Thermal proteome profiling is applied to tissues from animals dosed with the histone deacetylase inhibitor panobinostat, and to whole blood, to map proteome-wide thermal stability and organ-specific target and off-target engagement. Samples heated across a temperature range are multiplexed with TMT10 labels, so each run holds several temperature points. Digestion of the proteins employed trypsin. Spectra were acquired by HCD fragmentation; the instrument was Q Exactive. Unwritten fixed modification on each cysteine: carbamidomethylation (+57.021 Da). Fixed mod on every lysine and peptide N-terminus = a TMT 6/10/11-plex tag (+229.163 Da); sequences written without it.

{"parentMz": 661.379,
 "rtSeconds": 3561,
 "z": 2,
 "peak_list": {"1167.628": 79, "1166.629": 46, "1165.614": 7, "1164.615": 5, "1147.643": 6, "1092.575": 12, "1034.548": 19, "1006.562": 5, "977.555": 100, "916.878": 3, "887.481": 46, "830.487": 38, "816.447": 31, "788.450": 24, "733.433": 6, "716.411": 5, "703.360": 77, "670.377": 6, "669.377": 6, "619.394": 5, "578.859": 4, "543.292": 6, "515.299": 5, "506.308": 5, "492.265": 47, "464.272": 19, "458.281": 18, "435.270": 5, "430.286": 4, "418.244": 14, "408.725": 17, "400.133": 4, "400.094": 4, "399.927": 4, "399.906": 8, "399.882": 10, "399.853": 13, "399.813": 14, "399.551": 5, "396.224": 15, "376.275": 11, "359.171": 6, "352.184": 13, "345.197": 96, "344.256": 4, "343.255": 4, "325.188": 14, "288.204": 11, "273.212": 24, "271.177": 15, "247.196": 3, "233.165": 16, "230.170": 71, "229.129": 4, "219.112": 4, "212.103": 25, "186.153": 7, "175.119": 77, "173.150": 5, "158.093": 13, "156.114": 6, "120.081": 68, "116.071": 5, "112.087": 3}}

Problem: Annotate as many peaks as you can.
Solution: 175.119 -> y(1) +R; 288.204 -> y(2) +I; 435.270 -> y(3) +F; 506.308 -> y(4) +A; 619.394 -> y(5) +L; 733.433 -> y(6) +N; 830.487 -> y(7) +P; 977.555 -> y(8) +F; 345.197 -> b(1) +D; 492.265 -> b(2) +F; 703.360 -> b(4) +PN; 816.447 -> b(5) +L; 887.481 -> b(6) +A; 1034.548 -> b(7) +F; 1147.643 -> b(8) +I; 158.093 -> y(1)-NH3; 271.177 -> y(2)-NH3; 418.244 -> y(3)-NH3; 716.411 -> y(6)-NH3; 464.272 -> a(2); 788.450 -> a(5); 1006.562 -> a(7); 212.103 -> internal-PN; 219.112 -> internal-AF; 325.188 -> internal-PNL; 359.171 -> internal-FPN; 396.224 -> internal-PNLA; 543.292 -> internal-PNLAF; 112.087 -> imm R-NH3; 120.081 -> imm F; 230.170 -> tag ion

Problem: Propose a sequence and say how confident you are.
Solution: DFPNLAFIR [almost certain]

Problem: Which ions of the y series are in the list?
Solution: y1, y2, y3, y4, y5, y6, y7 and y8.

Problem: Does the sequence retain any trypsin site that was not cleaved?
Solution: None were missed.

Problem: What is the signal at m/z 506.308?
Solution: m/z 506.308 is assigned as y(4), that is, the last 4 residues (AFIR), charge 1+.